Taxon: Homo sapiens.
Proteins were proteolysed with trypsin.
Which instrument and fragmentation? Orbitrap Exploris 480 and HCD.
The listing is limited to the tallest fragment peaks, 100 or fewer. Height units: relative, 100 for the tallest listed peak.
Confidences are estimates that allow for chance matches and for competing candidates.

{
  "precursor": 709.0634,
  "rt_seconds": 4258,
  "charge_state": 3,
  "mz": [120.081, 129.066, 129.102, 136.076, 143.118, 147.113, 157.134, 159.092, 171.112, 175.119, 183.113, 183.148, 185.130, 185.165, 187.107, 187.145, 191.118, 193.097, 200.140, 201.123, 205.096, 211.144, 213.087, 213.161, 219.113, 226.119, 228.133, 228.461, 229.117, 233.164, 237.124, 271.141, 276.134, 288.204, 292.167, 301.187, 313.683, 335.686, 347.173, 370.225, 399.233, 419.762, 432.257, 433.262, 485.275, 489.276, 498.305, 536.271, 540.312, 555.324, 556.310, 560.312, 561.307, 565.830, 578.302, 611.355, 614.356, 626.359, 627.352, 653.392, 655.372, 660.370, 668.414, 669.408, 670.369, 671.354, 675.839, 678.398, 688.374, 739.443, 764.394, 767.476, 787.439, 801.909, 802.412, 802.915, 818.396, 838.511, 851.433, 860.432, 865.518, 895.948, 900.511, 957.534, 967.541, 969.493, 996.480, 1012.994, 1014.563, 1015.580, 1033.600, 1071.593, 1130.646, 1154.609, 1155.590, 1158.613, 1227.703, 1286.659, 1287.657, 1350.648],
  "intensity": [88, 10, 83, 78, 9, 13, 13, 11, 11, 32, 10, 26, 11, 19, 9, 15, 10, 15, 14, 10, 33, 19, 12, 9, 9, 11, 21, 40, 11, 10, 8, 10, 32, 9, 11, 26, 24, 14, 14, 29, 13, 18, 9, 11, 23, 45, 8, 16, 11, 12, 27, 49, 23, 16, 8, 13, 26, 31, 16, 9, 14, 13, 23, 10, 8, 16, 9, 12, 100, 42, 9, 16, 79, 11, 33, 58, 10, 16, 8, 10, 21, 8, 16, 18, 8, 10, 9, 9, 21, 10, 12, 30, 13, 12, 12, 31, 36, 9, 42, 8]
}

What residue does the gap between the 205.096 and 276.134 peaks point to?
The interval measures 71.038 and matches alanine (A), residue mass 71.037.

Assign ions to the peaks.
120.081 [immonium F] | 129.102 [y1-H2O] | 136.076 [immonium Y] | 147.113 [y1] | 187.107 [y2-NH3] | 205.096 [b2] | 276.134 [b3] | 292.167 [PPP internal] | 301.187 [y3] | 347.173 [GAFA internal] | 433.262 [y9++] | 485.275 [y5] | 556.310 [y6] | 565.830 [y12++] | 614.356 [y13++] | 655.372 [y7] | 669.408 [y14-H2O++] | 670.369 [b13-H2O++] | 678.398 [y14++] | 865.518 [y9] | 1015.580 [y11-H2O] | 1033.600 [y11] | 1130.646 [y12] | 1227.703 [y13]

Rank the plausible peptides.
FGAFALYKPPPAPLVAPSPGK - 99%

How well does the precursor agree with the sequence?
Referenced to the computed m/z of 709.0663, the error is -4.1 ppm.

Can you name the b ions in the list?
b2 and b3.